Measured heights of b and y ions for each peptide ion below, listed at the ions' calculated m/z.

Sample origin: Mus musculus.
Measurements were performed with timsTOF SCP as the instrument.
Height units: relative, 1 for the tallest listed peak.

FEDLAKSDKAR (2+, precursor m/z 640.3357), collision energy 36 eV
[1105.552,0.019] (b10), [1003.553,0.048] (y9), [906.420,0.302] (b8)
[888.526,0.192] (y8), [791.393,0.078] (b7), [775.442,0.825] (y7)
[704.405,0.629] (y6), [704.361,0.132] (b6), [576.310,1.000] (y5)
[576.266,0.224] (b5), [505.229,0.225] (b4), [489.278,0.186] (y4)
[392.145,0.646] (b3), [374.251,0.253] (y3), [277.118,0.291] (b2)
[246.156,0.205] (y2)

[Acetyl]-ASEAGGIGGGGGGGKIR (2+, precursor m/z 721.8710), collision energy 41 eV
[1242.655,0.220] (y15), [1113.612,0.231] (y14), [1042.575,0.289] (y13)
[985.554,0.199] (y12), [928.532,0.390] (y11), [815.448,1.000] (y10)
[758.427,0.614] (y9), [701.405,0.585] (y8), [685.315,0.329] (b8)
[644.384,0.975] (y7), [587.362,0.311] (y6), [530.341,0.473] (y5)
[515.210,0.567] (b6), [473.319,0.614] (y4), [458.188,0.357] (b5)
[401.167,0.260] (b4), [330.130,0.332] (b3)

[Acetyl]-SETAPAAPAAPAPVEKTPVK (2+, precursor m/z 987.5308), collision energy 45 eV
[1543.884,0.173] (y16), [1304.757,0.406] (y13), [1207.704,0.170] (y12)
[1136.667,0.192] (y11), [1065.630,0.391] (y10), [968.578,0.343] (y9)
[909.431,0.299] (b10), [897.540,0.129] (y8), [800.488,0.207] (y7)
[767.357,0.255] (b8), [701.419,0.188] (y6), [670.304,0.476] (b7)
[599.267,0.435] (b6), [572.377,0.218] (y5), [528.230,0.295] (b5)
[444.282,0.207] (y4), [431.177,1.000] (b4), [360.140,0.458] (b3)
[343.234,0.325] (y3)

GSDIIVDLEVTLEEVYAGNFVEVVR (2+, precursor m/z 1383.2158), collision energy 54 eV
[1381.711,0.243] (y12), [1255.678,0.277] (b12), [1252.668,0.345] (y11)
[1153.600,0.542] (y10), [1142.594,0.689] (b11), [1041.546,0.610] (b10)
[990.537,0.277] (y9), [942.478,0.136] (b9), [919.500,0.458] (y8)
[862.478,0.266] (y7), [813.435,0.559] (b8), [748.435,0.542] (y6)
[700.351,0.503] (b7), [601.367,0.604] (y5), [585.324,0.435] (b6)
[502.298,0.452] (y4), [486.256,0.458] (b5), [373.256,0.503] (y3)
[373.172,1.000] (b4), [274.187,0.424] (y2)

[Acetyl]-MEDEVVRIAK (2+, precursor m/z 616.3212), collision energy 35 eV
[1085.530,0.142] (b9), [1058.584,0.113] (y9), [1014.492,0.193] (b8)
[929.541,0.706] (y8), [901.408,0.303] (b7), [814.515,0.635] (y7)
[685.472,0.742] (y6), [646.239,0.380] (b5), [586.404,0.341] (y5)
[547.170,0.252] (b4), [487.335,1.000] (y4), [418.128,0.597] (b3)
[331.234,0.240] (y3), [303.101,0.252] (b2), [218.150,0.520] (y2)

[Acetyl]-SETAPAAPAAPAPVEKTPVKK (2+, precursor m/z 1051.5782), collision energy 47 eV
[1671.979,0.158] (y17), [1432.852,0.194] (y14), [1335.799,0.089] (y13)
[1264.762,0.271] (y12), [1193.725,0.216] (y11), [1096.672,0.312] (y10)
[1077.521,0.058] (b12), [1025.635,0.182] (y9), [909.431,0.175] (b10)
[838.394,0.261] (b9), [829.514,0.204] (y7), [700.472,0.221] (y6)
[670.304,0.427] (b7), [599.267,1.000] (b6), [572.377,0.393] (y5)
[528.230,0.233] (b5), [471.329,0.331] (y4), [431.177,0.638] (b4)
[374.276,0.187] (y3), [360.140,0.278] (b3), [275.208,0.292] (y2)
[259.092,0.213] (b2)

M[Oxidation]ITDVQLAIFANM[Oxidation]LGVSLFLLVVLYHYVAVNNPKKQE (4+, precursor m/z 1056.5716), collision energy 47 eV
[1372.281,0.854] (y24^2), [1315.739,1.000] (y23^2), [1126.621,0.317] (y10)
[1027.553,0.537] (y9), [1001.534,0.593] (b9), [888.450,0.724] (b8)
[857.448,0.764] (y7), [851.949,0.179] (y14^2), [817.412,0.577] (b7)
[743.405,0.585] (y6), [629.362,0.862] (y5), [576.270,0.219] (b5)
[477.201,0.528] (b4), [362.174,0.764] (b3), [261.127,0.789] (b2)

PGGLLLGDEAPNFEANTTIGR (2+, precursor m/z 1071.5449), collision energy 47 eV
[1290.644,0.987] (y12), [1219.607,0.597] (y11), [1020.536,0.389] (b11)
[1008.511,0.248] (y9), [923.483,1.000] (b10), [861.442,0.490] (y8)
[852.446,0.436] (b9), [732.400,0.913] (y7), [723.404,0.450] (b8)
[608.377,0.624] (b7), [551.355,0.866] (b6), [547.320,0.725] (y5)
[446.272,0.409] (y4), [438.271,0.778] (b5), [345.224,0.960] (y3)
[325.187,0.993] (b4)

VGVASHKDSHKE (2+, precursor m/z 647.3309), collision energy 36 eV
[1194.586,0.171] (y11), [1146.601,0.135] (b11), [1137.565,0.144] (y10)
[1038.496,0.379] (y9), [1018.506,0.294] (b10), [967.459,0.431] (y8)
[881.448,0.252] (b9), [880.427,0.456] (y7), [794.416,0.546] (b8)
[743.368,1.000] (y6), [679.389,0.190] (b7), [615.273,0.479] (y5)
[551.294,0.550] (b6), [500.246,0.992] (y4), [414.235,0.217] (b5)
[413.214,0.781] (y3), [327.203,0.235] (b4), [276.155,0.644] (y2)
[256.166,0.535] (b3)

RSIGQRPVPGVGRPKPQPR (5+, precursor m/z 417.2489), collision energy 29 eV
[894.527,0.327] (b8), [722.431,0.714] (y6), [625.378,0.381] (y5)
[594.852,0.482] (y11^2), [574.338,0.494] (b11^2), [546.325,0.631] (y10^2)
[542.305,0.851] (b5), [524.804,0.833] (b10^2), [497.283,0.673] (y4)
[496.293,0.595] (b9^2), [468.280,0.774] (y8^2), [447.767,0.577] (b8^2)
[400.230,0.428] (y3), [398.233,0.685] (b7^2), [357.224,0.447] (b3)
[349.706,1.000] (b6^2), [313.193,0.488] (y5^2), [272.172,0.476] (y2)

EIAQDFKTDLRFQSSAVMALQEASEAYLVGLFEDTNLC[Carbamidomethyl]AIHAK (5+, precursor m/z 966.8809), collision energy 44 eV
[1190.602,0.402] (b21^2), [1126.573,0.478] (b20^2), [1070.031,1.000] (b19^2)
[1048.495,0.304] (b9), [1034.512,0.739] (b18^2), [1027.535,0.283] (y9)
[982.501,0.522] (y17^2), [968.992,0.652] (b17^2), [919.458,0.696] (b16^2)
[900.969,0.750] (y16^2), [840.423,0.647] (b14^2), [832.420,0.505] (b7)
[794.893,0.891] (y14^2), [766.382,0.658] (y13^2), [709.840,0.674] (y12^2)
[704.325,0.734] (b6), [699.361,0.342] (y6), [557.257,0.527] (b5)
[539.330,0.609] (y5), [468.293,0.424] (y4), [355.209,0.592] (y3)